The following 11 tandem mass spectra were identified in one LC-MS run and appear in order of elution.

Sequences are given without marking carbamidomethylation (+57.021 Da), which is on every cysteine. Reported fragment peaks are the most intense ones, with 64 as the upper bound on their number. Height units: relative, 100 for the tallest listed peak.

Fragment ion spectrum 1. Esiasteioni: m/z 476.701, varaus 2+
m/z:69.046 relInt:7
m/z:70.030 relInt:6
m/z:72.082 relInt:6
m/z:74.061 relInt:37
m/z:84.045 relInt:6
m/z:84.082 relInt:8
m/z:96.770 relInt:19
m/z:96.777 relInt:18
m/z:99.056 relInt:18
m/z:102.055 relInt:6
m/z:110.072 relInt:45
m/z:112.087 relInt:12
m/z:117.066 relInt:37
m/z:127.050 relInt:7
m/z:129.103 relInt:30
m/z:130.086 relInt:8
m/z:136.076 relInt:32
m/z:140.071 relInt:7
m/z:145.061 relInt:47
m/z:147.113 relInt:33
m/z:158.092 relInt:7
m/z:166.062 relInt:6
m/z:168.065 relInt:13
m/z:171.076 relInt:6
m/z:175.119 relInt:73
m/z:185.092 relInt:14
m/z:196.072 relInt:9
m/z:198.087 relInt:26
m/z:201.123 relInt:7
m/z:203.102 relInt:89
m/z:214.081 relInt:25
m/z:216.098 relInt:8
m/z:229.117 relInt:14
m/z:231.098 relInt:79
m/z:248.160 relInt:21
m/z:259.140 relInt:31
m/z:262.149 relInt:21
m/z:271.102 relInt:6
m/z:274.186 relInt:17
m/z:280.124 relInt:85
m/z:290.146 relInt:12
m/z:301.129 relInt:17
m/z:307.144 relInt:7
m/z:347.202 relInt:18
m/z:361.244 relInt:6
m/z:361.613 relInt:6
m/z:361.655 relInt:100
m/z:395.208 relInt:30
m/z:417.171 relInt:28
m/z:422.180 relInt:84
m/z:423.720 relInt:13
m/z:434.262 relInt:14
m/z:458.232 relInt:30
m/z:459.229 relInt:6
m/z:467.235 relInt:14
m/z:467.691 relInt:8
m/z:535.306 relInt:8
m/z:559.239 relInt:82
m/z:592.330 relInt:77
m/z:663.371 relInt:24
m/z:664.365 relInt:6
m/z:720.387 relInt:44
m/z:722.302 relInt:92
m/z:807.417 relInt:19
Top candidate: TEYHCSR
Chance of being right: 98%
Fragment ions: {"y5++": 361.655, "y5": 722.302, "a2": 203.102, "y4++": 280.124, "y3": 422.180, "y4": 559.239, "b2": 231.098, "y1": 175.119, "Imm-H": 110.072, "a1": 74.061, "Imm-Y": 136.076, "y6-H2O++": 417.171, "y2": 262.149, "internal YH": 301.129, "Imm-R-NH3": 112.087, "prec-H2O++": 467.691, "y1-NH3": 158.092, "Imm-E": 102.055, "Imm-E-H2O": 84.045}

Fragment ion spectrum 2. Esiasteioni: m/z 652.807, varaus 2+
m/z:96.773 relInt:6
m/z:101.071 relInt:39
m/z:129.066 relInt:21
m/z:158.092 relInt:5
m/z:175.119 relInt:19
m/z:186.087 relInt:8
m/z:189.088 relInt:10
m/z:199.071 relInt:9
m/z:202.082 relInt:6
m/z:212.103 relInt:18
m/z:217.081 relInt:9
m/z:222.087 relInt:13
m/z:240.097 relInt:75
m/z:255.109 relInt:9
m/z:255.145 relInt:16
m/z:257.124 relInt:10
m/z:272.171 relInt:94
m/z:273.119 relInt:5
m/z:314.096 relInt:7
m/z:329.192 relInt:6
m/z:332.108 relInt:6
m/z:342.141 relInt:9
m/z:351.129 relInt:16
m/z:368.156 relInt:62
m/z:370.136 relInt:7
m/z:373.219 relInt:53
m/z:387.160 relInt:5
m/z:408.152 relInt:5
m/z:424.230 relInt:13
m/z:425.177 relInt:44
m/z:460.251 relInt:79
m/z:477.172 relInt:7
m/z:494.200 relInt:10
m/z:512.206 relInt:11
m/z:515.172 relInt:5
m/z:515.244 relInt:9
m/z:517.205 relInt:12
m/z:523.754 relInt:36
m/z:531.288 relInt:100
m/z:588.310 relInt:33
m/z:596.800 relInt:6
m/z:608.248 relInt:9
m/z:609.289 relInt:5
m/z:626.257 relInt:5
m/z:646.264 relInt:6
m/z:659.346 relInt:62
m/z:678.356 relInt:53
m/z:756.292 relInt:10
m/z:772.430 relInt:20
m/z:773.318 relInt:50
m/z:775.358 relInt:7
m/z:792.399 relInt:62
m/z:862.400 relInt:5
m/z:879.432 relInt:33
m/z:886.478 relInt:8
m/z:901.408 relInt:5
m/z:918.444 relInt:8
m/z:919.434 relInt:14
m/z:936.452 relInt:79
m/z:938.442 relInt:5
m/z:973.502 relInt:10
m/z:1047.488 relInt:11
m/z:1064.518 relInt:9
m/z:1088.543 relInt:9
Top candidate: ESDSNLAGENIR
Chance of being right: 99%
Fragment ions: {"y4": 531.288, "y6": 659.346, "y5": 588.310, "y7": 772.430, "y1": 175.119, "y9": 973.502, "a2": 189.088, "y10": 1088.543, "b2": 217.081, "b2-H2O": 199.071, "y8": 886.478, "b3-H2O": 314.096, "b3": 332.108, "b6": 646.264, "y1-NH3": 158.092, "b5-H2O": 515.172}

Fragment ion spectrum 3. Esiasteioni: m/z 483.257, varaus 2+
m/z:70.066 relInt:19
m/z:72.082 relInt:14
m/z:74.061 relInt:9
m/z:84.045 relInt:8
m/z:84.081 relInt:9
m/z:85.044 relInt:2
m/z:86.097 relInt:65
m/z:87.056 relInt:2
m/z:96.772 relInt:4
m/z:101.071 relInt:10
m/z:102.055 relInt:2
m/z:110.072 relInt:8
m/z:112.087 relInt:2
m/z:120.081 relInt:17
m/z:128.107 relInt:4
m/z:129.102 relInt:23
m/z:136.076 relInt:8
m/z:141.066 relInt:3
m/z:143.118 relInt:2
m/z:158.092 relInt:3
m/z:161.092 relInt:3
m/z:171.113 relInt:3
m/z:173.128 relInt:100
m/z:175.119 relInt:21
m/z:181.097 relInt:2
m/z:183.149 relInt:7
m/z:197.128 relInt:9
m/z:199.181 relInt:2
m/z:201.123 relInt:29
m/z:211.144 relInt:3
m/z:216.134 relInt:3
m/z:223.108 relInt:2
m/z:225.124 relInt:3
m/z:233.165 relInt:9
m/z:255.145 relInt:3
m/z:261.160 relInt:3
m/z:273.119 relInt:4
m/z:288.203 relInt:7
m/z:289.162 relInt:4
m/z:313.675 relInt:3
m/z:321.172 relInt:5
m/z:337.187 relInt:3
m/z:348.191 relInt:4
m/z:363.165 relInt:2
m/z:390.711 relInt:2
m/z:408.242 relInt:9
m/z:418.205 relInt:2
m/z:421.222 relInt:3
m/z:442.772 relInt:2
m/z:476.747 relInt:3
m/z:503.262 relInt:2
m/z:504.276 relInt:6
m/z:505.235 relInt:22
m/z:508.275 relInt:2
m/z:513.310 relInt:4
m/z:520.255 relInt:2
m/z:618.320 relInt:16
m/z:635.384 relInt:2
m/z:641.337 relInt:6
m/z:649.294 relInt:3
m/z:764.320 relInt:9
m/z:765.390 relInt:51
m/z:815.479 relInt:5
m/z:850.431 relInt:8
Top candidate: TVFLSQDR
Chance of being right: 95%
Fragment ions: {"a2": 173.128, "Imm-L/I": 86.097, "y6": 765.390, "b2": 201.123, "y4": 505.235, "y1": 175.119, "Imm-F": 120.081, "y5": 618.320, "Imm-V": 72.082, "Imm-Q": 101.071, "internal FL-CO": 233.165, "a1": 74.061, "Imm-Q-NH3": 84.045, "b3": 348.191, "y2-NH3": 273.119, "y1-NH3": 158.092, "internal FL": 261.160, "Imm-R-NH3": 112.087, "y3": 418.205}

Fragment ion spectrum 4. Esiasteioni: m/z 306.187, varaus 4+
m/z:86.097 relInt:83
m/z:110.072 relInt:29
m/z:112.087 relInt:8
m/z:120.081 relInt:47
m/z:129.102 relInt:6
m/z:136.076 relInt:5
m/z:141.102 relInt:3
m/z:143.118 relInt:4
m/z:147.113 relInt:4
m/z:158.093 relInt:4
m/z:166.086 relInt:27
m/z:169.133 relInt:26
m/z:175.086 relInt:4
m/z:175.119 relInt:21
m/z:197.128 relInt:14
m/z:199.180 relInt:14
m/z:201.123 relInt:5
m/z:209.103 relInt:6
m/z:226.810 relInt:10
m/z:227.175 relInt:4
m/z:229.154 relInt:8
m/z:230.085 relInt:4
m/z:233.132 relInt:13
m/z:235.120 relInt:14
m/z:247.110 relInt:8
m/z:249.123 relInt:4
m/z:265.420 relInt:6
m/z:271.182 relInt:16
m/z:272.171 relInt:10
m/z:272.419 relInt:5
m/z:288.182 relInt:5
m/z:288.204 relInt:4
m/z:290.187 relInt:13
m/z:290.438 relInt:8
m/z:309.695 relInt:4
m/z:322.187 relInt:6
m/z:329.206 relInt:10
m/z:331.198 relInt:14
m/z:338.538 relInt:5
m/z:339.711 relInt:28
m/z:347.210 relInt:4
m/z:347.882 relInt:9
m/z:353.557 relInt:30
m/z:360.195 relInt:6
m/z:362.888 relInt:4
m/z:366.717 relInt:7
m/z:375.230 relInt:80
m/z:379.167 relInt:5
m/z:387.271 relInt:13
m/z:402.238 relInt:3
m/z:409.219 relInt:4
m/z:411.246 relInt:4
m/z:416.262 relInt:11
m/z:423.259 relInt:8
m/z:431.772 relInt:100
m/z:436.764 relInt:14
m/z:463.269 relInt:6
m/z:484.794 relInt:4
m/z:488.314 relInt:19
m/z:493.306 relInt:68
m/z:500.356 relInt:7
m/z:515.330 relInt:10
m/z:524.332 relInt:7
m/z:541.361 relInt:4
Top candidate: VM[Oxidation]LLAHLRPR
Chance of being right: 99%
Fragment ions: {"y7++": 431.772, "Imm-L/I": 86.097, "y6++": 375.230, "Imm-H": 110.072, "y5++": 339.711, "y1": 175.119, "y8++": 488.314, "y4++": 271.182, "y5-NH3++": 331.198, "internal LL-CO": 199.180, "prec-CH4SO++++": 290.187, "y2": 272.171, "y5+++": 226.810, "prec-CH4SO++++ isotope": 290.438, "y7-NH3++": 423.259, "b2": 247.110, "Imm-R-NH3": 112.087, "y6-NH3++": 366.717, "y4-NH3": 524.332, "internal LAH": 322.187, "internal AH": 209.103, "b3": 360.195, "y7+++": 288.182, "y4": 541.361, "y3-NH3": 411.246, "y1-NH3": 158.093, "internal LL": 227.175}

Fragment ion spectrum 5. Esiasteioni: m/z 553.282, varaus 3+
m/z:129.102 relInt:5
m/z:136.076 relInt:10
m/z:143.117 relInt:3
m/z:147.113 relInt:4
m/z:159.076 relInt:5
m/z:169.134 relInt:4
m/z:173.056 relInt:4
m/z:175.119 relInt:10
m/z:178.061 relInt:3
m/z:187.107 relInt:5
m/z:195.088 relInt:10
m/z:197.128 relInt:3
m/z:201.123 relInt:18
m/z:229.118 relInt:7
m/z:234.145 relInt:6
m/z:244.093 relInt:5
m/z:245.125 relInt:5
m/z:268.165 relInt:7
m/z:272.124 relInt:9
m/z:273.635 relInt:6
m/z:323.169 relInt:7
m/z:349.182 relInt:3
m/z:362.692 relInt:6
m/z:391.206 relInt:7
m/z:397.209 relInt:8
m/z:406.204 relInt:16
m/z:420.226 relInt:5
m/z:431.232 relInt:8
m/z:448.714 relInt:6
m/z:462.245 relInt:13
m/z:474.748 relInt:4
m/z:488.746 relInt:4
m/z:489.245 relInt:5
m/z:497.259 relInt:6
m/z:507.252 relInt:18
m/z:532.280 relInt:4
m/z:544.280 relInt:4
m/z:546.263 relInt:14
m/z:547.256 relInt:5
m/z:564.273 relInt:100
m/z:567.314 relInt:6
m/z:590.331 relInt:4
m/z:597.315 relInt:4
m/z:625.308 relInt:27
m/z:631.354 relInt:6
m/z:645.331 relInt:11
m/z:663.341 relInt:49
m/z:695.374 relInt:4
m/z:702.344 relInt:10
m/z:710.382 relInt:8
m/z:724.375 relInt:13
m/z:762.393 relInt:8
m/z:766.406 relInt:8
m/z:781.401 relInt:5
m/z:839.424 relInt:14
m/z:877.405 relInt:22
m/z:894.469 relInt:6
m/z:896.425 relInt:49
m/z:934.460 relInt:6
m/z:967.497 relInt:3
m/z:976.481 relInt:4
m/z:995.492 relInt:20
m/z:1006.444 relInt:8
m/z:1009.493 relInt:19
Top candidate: GHPVAYVGDVVGTGSSR
Chance of being right: 99%
Fragment ions: {"y6": 564.273, "b9": 896.425, "y7": 663.341, "b6": 625.308, "b10": 995.492, "y5": 507.252, "y4": 406.204, "y6-H2O": 546.263, "b7": 724.375, "b5": 462.245, "y7-H2O": 645.331, "b2": 195.088, "y1": 175.119, "Imm-Y": 136.076, "internal VGD": 272.124, "internal PVAY": 431.232, "internal PVA": 268.165, "y7-H2O++": 323.169, "b4": 391.206, "b9++": 448.714, "y6-H2O++": 273.635, "b7++": 362.692, "y10": 934.460, "internal GT": 159.076, "y2-NH3": 245.125, "b8": 781.401, "y5-H2O": 489.245, "internal PV-CO": 169.134, "a6": 597.315, "internal GD": 173.056, "y3": 349.182, "a10": 967.497, "internal PV": 197.128}

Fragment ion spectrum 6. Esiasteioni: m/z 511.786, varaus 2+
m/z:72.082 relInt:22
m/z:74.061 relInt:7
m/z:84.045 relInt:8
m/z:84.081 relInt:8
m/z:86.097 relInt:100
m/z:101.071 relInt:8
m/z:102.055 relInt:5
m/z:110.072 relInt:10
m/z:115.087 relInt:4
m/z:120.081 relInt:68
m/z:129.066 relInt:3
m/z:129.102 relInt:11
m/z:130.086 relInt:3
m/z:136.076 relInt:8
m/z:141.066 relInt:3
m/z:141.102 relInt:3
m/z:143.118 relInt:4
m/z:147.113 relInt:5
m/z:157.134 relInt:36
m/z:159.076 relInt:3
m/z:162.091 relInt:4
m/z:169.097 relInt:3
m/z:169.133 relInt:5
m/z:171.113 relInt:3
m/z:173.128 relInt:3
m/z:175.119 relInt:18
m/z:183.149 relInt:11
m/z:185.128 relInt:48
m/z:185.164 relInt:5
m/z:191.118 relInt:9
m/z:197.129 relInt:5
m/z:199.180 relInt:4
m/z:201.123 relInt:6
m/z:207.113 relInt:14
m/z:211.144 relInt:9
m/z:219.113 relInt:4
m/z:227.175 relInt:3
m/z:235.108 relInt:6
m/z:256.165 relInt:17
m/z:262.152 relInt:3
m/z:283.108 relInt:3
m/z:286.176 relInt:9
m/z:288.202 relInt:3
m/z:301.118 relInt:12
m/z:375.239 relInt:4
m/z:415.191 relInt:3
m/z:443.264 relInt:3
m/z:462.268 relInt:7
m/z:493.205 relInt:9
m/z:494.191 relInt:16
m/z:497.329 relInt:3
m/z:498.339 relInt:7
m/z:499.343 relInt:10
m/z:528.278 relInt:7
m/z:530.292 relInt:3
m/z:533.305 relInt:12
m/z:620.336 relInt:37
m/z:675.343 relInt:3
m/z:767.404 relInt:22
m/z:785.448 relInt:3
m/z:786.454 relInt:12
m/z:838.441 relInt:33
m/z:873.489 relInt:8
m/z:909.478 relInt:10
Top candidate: LAAFSASISR
Chance of being right: 99%
Fragment ions: {"Imm-L/I": 86.097, "Imm-F": 120.081, "b2": 185.128, "y6": 620.336, "a2": 157.134, "y8": 838.441, "y7": 767.404, "y1": 175.119, "b3": 256.165, "internal FS-CO": 207.113, "y5": 533.305, "y9": 909.478, "internal AF-CO": 191.118, "y4": 462.268, "internal FS": 235.108, "internal SI": 201.123, "internal AF": 219.113, "y3": 375.239, "internal SA": 159.076, "internal SI-CO": 173.128, "internal SA-H2O": 141.066, "y2": 262.152}

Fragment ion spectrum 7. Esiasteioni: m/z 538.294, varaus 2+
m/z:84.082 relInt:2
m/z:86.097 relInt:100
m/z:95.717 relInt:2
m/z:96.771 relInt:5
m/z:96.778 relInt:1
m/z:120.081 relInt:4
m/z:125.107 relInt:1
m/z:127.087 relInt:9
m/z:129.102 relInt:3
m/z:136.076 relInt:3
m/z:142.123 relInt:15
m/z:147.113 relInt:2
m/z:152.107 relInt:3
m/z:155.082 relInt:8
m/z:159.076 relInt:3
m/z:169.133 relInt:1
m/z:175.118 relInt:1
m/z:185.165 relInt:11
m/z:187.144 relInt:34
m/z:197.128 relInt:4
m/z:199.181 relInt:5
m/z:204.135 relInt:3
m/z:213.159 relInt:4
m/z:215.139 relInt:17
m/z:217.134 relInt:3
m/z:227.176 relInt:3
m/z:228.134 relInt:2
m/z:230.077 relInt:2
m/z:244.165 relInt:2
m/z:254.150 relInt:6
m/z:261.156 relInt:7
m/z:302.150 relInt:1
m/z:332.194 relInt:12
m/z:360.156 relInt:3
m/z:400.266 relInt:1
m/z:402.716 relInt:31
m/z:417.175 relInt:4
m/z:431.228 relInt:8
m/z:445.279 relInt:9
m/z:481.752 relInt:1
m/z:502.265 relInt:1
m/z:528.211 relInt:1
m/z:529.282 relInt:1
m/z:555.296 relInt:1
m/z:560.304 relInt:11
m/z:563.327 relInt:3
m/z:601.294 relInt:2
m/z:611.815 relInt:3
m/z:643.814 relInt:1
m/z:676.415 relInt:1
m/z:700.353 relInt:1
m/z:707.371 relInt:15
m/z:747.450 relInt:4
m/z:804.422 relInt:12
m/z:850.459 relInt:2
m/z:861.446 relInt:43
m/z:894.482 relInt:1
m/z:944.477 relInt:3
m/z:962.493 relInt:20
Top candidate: ITGPFDLAGGK
Chance of being right: 99%
Fragment ions: {"Imm-L/I": 86.097, "y9": 861.446, "a2": 187.144, "y8++": 402.716, "y10": 962.493, "b2": 215.139, "y7": 707.371, "y8": 804.422, "y4": 332.194, "y6": 560.304, "internal GP-CO": 127.087, "y5": 445.279, "y9++": 431.228, "internal GP": 155.082, "y3": 261.156, "b3-H2O": 254.150, "b2-H2O": 197.128, "internal GPFD": 417.175, "Imm-F": 120.081, "internal TG": 159.076, "internal PFD": 360.156, "y1-H2O": 129.102, "y10-H2O": 944.477, "y2": 204.135, "y1": 147.113, "Imm-K-NH3": 84.082, "a3": 244.165, "y10++": 481.752, "internal GPF": 302.150}

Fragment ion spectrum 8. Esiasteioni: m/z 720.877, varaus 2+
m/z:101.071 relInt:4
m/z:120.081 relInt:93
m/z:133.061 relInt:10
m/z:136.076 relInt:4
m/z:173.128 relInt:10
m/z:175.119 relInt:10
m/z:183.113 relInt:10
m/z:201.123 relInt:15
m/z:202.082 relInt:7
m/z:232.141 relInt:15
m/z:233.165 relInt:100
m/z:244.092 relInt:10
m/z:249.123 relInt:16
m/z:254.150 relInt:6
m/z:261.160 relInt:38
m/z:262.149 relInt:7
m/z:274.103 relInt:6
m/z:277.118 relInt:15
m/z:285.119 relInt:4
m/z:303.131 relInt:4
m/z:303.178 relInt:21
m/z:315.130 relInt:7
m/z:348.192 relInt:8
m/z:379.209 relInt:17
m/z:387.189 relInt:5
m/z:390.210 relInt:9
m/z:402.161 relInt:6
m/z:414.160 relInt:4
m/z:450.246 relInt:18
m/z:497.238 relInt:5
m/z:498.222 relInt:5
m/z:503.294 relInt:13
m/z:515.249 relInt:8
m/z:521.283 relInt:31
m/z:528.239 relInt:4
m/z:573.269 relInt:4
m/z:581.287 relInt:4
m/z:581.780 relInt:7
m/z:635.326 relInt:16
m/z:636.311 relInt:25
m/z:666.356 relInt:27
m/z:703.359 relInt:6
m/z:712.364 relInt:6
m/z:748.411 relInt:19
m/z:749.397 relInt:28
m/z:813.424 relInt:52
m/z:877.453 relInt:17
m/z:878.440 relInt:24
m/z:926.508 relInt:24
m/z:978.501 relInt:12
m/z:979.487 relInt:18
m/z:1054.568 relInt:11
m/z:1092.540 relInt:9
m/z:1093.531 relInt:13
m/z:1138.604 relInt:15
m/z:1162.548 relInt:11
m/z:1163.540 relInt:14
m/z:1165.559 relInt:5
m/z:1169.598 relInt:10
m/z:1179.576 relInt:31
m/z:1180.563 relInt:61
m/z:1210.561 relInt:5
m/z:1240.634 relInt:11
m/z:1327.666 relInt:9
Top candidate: ISADQLFYLQSR
Chance of being right: 99%
Fragment ions: {"Imm-F": 120.081, "y6": 813.424, "y5": 666.356, "y7": 926.508, "b2": 201.123, "y4": 503.294, "y10": 1240.634, "y8": 1054.568, "a2": 173.128, "y9": 1169.598, "y1": 175.119, "b2-H2O": 183.113, "y11": 1327.666, "y3": 390.210, "b5": 515.249, "y2": 262.149, "internal ADQ": 315.130, "b3-H2O": 254.150, "internal SAD": 274.103, "prec-NH3++": 712.364, "internal SADQ": 402.161, "b4": 387.189, "b5-NH3": 498.222, "b5-H2O": 497.238, "Imm-Q": 101.071, "Imm-Y": 136.076}
Further peaks fit a co-eluting peptide: FLSNTELNAAFGR/2 at m/z 720.37, with y2 232.141, b2 261.160, b3 348.192, y3 379.209, y4 450.246, y5 521.283, y6 635.326, y7 748.411, y8 877.453, y9 978.501, y10 1092.540, y11 1179.576

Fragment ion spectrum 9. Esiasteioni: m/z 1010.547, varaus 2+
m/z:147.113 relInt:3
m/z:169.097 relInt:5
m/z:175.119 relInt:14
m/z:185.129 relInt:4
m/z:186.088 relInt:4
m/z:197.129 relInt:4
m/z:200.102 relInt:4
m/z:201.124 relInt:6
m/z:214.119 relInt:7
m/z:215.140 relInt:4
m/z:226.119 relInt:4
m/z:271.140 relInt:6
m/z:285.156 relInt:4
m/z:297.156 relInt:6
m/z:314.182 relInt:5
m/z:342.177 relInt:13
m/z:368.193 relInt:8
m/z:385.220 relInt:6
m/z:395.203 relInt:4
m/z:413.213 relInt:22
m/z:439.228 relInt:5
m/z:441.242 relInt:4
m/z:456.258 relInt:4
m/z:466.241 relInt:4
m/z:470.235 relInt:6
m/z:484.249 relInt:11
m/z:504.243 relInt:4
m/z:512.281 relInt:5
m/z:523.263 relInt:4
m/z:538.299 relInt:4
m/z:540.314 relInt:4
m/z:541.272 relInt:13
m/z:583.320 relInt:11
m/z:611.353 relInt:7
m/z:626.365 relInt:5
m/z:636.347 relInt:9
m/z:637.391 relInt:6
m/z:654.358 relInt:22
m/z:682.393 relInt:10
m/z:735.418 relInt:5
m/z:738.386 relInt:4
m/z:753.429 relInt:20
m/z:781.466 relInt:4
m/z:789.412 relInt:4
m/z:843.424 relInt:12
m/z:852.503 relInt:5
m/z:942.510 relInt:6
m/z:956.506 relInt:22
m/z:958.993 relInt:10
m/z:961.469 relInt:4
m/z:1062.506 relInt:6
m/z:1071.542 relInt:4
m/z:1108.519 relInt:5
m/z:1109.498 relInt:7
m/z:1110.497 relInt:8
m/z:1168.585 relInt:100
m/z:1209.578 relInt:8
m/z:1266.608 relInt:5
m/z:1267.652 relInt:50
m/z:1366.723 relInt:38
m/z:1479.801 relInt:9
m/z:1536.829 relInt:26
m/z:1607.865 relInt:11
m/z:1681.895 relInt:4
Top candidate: AAAAGAAGLVVPDLPLEEAER
Chance of being right: 90%
Fragment ions: {"y10": 1168.585, "y11": 1267.652, "y12": 1366.723, "y14": 1536.829, "y8": 956.506, "b9": 654.358, "b6": 413.213, "b10": 753.429, "y1": 175.119, "b8": 541.272, "b5": 342.177, "y7": 843.424, "y15": 1607.865, "b7": 484.249, "y13": 1479.801, "b9-H2O": 636.347, "b3": 214.119, "internal AAAG": 271.140, "a6": 385.220, "a9": 626.365, "b10-H2O": 735.418, "b11": 852.503, "a5": 314.182, "b8-H2O": 523.263, "a7": 456.258, "y9": 1071.542, "internal AAG": 200.102, "b4": 285.156, "y4": 504.243, "internal VP": 197.129, "b6-H2O": 395.203, "b7-H2O": 466.241}

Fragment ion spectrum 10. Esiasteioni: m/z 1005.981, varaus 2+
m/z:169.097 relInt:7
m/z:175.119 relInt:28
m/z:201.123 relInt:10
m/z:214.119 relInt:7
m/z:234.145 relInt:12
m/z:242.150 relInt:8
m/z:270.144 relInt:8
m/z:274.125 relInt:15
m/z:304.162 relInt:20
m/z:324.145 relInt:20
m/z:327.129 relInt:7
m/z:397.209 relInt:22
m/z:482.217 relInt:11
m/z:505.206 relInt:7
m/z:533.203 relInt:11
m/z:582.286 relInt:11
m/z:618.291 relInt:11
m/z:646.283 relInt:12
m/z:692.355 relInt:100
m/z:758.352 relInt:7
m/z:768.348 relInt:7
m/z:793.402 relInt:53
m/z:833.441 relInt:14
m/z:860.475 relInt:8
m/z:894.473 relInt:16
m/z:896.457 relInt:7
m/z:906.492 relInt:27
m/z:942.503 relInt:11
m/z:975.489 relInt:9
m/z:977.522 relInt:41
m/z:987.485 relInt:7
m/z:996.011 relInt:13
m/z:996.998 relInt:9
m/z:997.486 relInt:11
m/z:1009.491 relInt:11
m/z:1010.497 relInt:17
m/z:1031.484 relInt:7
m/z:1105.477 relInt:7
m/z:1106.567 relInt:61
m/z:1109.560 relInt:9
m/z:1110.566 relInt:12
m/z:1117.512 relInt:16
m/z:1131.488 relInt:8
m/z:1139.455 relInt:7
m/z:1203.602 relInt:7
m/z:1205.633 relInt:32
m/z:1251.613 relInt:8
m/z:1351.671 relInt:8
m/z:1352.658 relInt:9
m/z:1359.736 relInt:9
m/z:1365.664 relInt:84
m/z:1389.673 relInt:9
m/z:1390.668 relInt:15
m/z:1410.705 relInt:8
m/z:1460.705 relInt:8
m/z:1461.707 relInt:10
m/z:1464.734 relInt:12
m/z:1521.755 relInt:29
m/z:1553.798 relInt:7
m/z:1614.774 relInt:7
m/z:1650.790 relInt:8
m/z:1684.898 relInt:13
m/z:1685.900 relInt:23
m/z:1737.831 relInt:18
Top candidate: LCSEGVCVEALTPLCFR
Chance of being right: 99%
Fragment ions: {"y5": 692.355, "y11": 1365.664, "y9": 1106.567, "y6": 793.402, "y8": 977.522, "y10": 1205.633, "y13": 1521.755, "y1": 175.119, "y7": 906.492, "y15": 1737.831, "b2": 274.125, "y12": 1464.734, "b6": 646.283, "y3": 482.217, "a6": 618.291, "y14": 1650.790}

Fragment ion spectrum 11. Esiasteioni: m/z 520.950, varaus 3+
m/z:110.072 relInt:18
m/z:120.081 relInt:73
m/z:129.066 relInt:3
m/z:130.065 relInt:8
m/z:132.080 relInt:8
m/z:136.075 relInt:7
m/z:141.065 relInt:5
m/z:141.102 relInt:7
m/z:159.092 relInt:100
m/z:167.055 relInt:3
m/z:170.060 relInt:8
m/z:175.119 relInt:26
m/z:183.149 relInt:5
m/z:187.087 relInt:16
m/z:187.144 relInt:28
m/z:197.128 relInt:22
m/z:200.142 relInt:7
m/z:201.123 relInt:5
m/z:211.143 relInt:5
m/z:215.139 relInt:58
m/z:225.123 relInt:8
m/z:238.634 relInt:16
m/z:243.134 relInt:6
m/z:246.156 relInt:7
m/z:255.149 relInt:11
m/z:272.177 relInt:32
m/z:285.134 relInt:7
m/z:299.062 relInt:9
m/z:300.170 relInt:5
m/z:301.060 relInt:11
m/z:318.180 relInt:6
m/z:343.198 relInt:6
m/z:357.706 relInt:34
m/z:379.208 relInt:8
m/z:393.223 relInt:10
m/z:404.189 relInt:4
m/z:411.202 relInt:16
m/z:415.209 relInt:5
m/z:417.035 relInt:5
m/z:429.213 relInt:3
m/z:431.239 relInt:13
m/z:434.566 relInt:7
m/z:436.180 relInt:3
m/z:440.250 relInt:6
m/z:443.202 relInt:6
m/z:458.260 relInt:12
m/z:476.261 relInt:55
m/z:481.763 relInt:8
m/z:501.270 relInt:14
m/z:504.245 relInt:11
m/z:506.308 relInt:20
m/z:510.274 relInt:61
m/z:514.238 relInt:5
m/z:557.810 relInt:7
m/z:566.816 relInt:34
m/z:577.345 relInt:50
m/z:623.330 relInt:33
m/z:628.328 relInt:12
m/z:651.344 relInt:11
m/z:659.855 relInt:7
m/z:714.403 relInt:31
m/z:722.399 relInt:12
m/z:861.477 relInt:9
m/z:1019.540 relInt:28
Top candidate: ELWIGTFHALFAR
Chance of being right: 99%
Fragment ions: {"Imm-W": 159.092, "Imm-F": 120.081, "y9++": 510.274, "a2": 215.139, "y5": 577.345, "y6++": 357.706, "y10++": 566.816, "internal LW-CO": 272.177, "y6": 714.403, "y9": 1019.540, "y1": 175.119, "y4": 506.308, "Imm-H": 110.072, "b3-H2O": 411.202, "y9-H2O++": 501.270, "y7++": 431.239, "y11-NH3++": 651.344, "y3": 393.223, "y7": 861.477, "b2-H2O": 225.123, "y8++": 481.763, "internal FH": 285.134, "y2": 246.156, "y11++": 659.855, "y10-H2O++": 557.810, "b2": 243.134, "internal GTFH": 443.202, "internal LW": 300.170, "b3": 429.213}

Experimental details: Conditions of this sample: organism: Synechococcus; treatment: cyanophage infection. Proteins were digested with trypsin. MS2 spectra: HCD, acquired on Q Exactive.